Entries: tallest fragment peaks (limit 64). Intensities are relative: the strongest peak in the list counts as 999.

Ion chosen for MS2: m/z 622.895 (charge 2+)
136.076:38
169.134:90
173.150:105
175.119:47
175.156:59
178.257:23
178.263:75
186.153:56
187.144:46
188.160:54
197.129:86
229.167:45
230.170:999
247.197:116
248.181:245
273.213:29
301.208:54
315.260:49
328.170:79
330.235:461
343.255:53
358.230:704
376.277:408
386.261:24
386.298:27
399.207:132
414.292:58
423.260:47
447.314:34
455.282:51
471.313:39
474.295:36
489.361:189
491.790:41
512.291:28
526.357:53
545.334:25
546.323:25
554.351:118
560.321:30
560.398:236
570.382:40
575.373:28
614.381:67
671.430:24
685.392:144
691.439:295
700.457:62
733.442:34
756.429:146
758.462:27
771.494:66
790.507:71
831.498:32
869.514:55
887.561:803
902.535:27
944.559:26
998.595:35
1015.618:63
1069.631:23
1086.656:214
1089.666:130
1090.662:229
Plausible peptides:
* [TMT6plex]-QPVMAIK[TMT6plex] (confident)
Mods: a TMT 6/10/11-plex tag on the N-terminus and a TMT 6/10/11-plex tag on K7
Chemical formula: C51[13C]8H103N11[15N]2O13S
Intensity explained: 67%
Bond coverage: 6 of 6
Order not shown by the fragments: none
Assigned peaks: 376.277 -> y(1) +K[TMT6plex] | 489.361 -> y(2) +I | 560.398 -> y(3) +A | 691.439 -> y(4) +M | 790.507 -> y(5) +V | 887.561 -> y(6) +P | 358.230 -> b(1) +[TMT6plex]-Q | 455.282 -> b(2) +P | 554.351 -> b(3) +V | 685.392 -> b(4) +M | 756.429 -> b(5) +A | 869.514 -> b(6) +I | 330.235 -> a(1) | 526.357 -> a(3) | 614.381 -> p-NH3(2+) | 169.134 -> PV-CO internal | 197.129 -> PV internal | 328.170 -> PVM internal | 399.207 -> PVMA internal | 512.291 -> PVMAI internal | 230.170 -> cleaved tag

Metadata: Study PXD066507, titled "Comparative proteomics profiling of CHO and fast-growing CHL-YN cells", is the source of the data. Sample organism: Cricetulus griseus. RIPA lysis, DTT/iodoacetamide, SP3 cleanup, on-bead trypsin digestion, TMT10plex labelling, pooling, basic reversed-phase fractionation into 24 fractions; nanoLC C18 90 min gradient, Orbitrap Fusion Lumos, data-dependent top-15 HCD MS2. Experimental condition: tmt channels: CHO-K1-IgG cells, CHL-YN-IgG cells, lung tissue (triplicates); fraction: 24. The peptides result from digestion with trypsin. The mass spectrometer used was Orbitrap Fusion Lumos, with HCD as the fragmentation method.